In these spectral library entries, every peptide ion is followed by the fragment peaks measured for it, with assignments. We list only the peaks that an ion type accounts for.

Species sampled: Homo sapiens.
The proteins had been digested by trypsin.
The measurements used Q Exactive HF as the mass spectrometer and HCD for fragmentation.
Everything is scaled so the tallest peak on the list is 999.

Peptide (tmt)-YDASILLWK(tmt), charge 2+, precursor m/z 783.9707
1) 136.076|145 "immonium Y"
2) 159.092|135 "immonium W"
3) 230.170|999 "whole tag"
4) 365.239|82 "a1"
5) 376.276|391 "y1"
6) 393.234|138 "b1"
7) 508.261|513 "b2"
8) 551.302|44 "a3"
9) 562.355|343 "y2"
10) 579.298|147 "b3"
11) 638.334|90 "a4"
12) 648.319|123 "b4-H2O"
13) 666.330|493 "b4"
14) 675.440|161 "y3"
15) 751.419|151 "a5"
16) 761.404|125 "b5-H2O"
17) 779.414|403 "b5"
18) 788.524|148 "y4"
19) 864.502|46 "a6"
20) 892.498|421 "b6"
21) 1005.582|140 "b7"
22) 1059.676|43 "y7"
Confidence in the match: confident, 99%